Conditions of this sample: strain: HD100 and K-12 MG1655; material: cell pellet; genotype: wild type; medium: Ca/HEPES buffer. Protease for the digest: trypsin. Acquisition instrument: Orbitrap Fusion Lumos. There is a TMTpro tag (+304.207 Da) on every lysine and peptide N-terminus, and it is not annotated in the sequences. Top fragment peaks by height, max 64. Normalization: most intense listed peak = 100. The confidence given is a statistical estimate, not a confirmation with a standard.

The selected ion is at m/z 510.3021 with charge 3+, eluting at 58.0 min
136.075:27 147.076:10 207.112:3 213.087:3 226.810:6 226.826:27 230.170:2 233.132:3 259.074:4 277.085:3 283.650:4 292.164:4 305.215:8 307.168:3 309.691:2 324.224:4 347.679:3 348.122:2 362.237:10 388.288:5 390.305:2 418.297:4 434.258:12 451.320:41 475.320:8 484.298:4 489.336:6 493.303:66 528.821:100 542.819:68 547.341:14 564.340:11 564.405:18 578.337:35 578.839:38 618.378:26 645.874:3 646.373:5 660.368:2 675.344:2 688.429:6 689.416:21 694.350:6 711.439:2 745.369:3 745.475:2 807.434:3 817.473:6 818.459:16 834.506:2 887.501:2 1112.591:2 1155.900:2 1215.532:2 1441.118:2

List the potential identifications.
EIAAEM[+15.9949]LK
How sure: 99%

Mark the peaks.
305.22 intact tag
348.12 int AEM[+15.9949]
434.26 b(1)
451.32 y(1)
547.34 b(2)
564.41 y(2)
618.38 b(3)
689.42 b(4)
711.44 y(3)
818.46 b(5)

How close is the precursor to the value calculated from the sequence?
The mass error is +1.1 ppm, as the calculated m/z is 510.3015.

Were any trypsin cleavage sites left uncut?
No site was missed.

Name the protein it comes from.
ABC-type dipeptide transport system, ATPase component (dppD, Q6MNM5), residues 433 to 440.